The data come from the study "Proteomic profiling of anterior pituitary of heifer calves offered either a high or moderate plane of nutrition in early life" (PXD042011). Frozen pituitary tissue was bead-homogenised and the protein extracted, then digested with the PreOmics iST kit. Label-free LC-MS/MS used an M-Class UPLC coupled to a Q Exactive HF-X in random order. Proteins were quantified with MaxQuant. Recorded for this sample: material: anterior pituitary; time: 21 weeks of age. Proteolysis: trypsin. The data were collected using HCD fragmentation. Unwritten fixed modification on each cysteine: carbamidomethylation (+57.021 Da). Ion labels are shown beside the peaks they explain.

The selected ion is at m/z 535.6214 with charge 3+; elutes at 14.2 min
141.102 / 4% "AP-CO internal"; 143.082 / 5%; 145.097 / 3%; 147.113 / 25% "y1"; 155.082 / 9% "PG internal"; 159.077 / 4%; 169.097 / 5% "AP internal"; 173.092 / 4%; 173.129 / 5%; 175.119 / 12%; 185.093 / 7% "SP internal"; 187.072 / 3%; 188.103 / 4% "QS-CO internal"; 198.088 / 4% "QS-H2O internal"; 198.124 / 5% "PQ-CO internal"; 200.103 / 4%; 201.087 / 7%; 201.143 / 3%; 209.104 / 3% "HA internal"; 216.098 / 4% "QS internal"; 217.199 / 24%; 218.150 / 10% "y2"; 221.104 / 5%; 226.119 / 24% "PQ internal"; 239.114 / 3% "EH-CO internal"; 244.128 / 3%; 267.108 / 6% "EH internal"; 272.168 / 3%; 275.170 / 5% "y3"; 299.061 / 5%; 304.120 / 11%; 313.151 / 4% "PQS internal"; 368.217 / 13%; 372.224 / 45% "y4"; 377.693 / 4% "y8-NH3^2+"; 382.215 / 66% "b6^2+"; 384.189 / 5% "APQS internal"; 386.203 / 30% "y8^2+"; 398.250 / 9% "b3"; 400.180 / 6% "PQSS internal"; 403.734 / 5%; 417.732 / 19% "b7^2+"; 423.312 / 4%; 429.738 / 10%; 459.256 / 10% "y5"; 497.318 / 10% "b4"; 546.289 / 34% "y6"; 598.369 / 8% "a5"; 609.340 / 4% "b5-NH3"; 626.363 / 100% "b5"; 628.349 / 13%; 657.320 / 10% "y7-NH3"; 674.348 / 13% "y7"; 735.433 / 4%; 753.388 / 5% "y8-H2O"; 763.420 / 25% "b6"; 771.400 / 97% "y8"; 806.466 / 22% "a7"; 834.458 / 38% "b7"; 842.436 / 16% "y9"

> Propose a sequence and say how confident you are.
RLQVEHAPQSSPGAK (0.99)

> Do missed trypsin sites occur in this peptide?
Missed cleavages: 1; C-terminal to R1.